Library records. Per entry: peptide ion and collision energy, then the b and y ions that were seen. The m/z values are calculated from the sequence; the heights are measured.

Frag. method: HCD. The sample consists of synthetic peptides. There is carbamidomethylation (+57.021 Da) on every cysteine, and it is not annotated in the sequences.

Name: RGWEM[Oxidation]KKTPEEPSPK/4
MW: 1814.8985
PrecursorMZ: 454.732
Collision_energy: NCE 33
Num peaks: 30
147.113 36 y_1
200.608 1 b_3++
214.130 4 b_2
214.629 38 y_4++
244.166 100 y_2
265.130 2 b_4++
331.198 29 y_3
345.180 2 b_8+++
377.531 3 b_9+++
392.198 9 y_7++
400.209 19 b_3
420.545 9 b_10+++
428.250 56 y_4
429.892 4 y_11+++
463.559 13 b_11+++
466.742 6 b_7++
495.910 6 b_12+++
506.769 2 y_9++
517.266 11 b_8++
529.252 31 b_4
557.293 9 y_5
630.314 12 b_10++
644.334 2 y_11++
676.287 4 b_5
686.336 7 y_6
694.835 10 b_11++
783.388 6 y_7
786.877 3 b_13++
804.382 3 b_6
884.436 3 y_8

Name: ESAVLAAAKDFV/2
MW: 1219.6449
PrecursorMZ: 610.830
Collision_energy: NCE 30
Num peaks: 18
118.086 21 y_1
217.082 12 b_2
265.155 12 y_2
288.119 79 b_3
387.187 36 b_4
500.271 13 b_5
508.277 40 y_4
571.309 10 b_6
579.314 40 y_5
642.346 5 b_7
650.351 58 y_6
713.383 4 b_8
721.388 100 y_7
834.472 95 y_8
933.540 15 y_9
956.505 22 b_10
1004.578 7 y_10
1103.573 8 b_11

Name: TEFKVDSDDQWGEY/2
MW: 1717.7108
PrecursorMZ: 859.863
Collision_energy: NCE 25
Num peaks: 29
182.081 68 y_1
231.098 50 b_2
311.124 20 y_2
368.145 37 y_3
378.166 18 b_3
506.261 15 b_4
519.225 3 b_9++
554.225 48 y_4
583.254 17 b_10++
605.329 32 b_5
676.294 31 b_11++
682.283 11 y_5
704.804 49 b_12++
720.356 38 b_6
744.818 10 y_12++
769.326 56 b_13++
797.310 4 y_6
807.388 11 b_7
922.415 19 b_8
999.369 7 y_8
1037.442 22 b_9
1114.396 4 y_9
1165.501 100 b_10
1213.464 5 y_10
1341.559 8 y_11
1351.580 45 b_11
1408.602 21 b_12
1488.628 12 y_12
1537.644 9 b_13

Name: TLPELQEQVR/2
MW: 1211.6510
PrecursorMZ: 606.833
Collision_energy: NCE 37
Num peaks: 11
175.119 17 y_1
215.139 13 b_2
274.187 5 y_2
312.192 1 b_3
402.246 15 y_3
499.767 33 y_8++
531.289 26 y_4
659.347 48 y_5
772.431 100 y_6
901.474 63 y_7
998.527 91 y_8

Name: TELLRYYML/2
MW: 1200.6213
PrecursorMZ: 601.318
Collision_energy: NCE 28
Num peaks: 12
132.102 29 y_1
231.098 66 b_2
263.142 28 y_2
344.182 8 b_3
470.250 9 b_7++
613.367 15 b_5
745.370 18 y_5
776.430 24 b_6
858.454 48 y_6
939.493 87 b_7
971.538 100 y_7
1070.534 52 b_8

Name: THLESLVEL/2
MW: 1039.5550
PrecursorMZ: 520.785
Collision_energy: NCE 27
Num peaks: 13
132.102 55 y_1
239.114 12 b_2
261.145 22 y_2
341.182 1 b_6++
352.198 13 b_3
360.213 4 y_3
390.716 4 b_7++
455.237 1 b_8++
481.241 16 b_4
568.273 21 b_5
681.357 100 b_6
780.425 100 b_7
909.468 51 b_8

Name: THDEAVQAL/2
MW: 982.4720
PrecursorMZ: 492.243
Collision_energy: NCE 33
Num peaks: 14
132.102 42 y_1
203.139 34 y_2
239.114 19 b_2
277.614 2 b_5++
327.148 7 b_6++
331.198 1 y_3
354.141 12 b_3
391.177 2 b_7++
426.696 2 b_8++
483.183 19 b_4
554.221 100 b_5
653.289 76 b_6
781.348 24 b_7
852.385 7 b_8

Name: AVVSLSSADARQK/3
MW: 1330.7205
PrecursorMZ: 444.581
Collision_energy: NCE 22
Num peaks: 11
171.113 16 b_2
270.181 2 b_3
388.206 3 y_7++
431.723 6 y_8++
488.265 9 y_9++
502.310 2 y_4
531.781 38 y_10++
581.315 100 y_11++
630.849 3 y_12++
775.406 1 y_7
862.438 2 y_8

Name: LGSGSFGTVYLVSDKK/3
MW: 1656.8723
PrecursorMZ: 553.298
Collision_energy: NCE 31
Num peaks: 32
147.113 15 y_1
171.113 48 b_2
258.145 8 b_3
275.208 50 y_2
288.671 3 y_5++
345.213 5 y_6++
390.235 12 y_3
402.198 2 b_5
426.745 8 y_7++
476.279 3 y_8++
477.267 70 y_4
526.803 5 y_9++
549.267 2 b_6
555.314 14 y_10++
576.335 76 y_5
628.848 21 y_11++
672.364 16 y_12++
689.419 56 y_6
700.875 27 y_13++
707.336 6 b_8
744.391 36 y_14++
756.391 1 b_15++
772.901 83 y_15++
806.404 6 b_9
852.483 100 y_7
951.551 31 y_8
969.468 5 b_10
1052.599 19 y_9
1109.620 54 y_10
1256.688 16 y_11
1343.721 2 y_12
1400.742 2 y_13

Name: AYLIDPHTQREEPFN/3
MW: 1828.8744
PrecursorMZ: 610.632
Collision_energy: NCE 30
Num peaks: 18
133.061 18 y_1
235.108 41 b_2
280.129 2 y_2
348.192 11 b_3
377.182 18 y_3
576.303 3 b_5
579.270 17 y_9++
627.797 100 y_10++
685.310 13 y_11++
741.852 20 y_12++
791.368 3 y_6
798.394 43 y_13++
879.926 3 y_14++
919.427 5 y_7
1020.474 11 y_8
1157.533 3 y_9
1254.586 5 y_10
1369.613 2 y_11

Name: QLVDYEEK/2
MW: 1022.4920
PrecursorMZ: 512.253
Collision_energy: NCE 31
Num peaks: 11
147.113 22 y_1
242.150 11 b_2
276.155 40 y_2
341.218 3 b_3
391.682 6 y_6++
405.198 14 y_3
568.261 54 y_4
683.288 100 y_5
782.357 82 y_6
877.394 2 b_7
895.441 10 y_7

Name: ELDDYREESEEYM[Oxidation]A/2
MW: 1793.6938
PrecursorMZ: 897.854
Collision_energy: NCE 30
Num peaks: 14
237.090 100 y_2
243.134 8 b_2
400.154 43 y_3
633.760 12 b_10++
698.281 24 b_11++
779.813 9 b_12++
792.352 10 b_6
921.395 5 b_7
1050.438 24 b_8
1137.469 14 b_9
1266.512 41 b_10
1395.555 94 b_11
1552.574 7 y_12
1558.618 35 b_12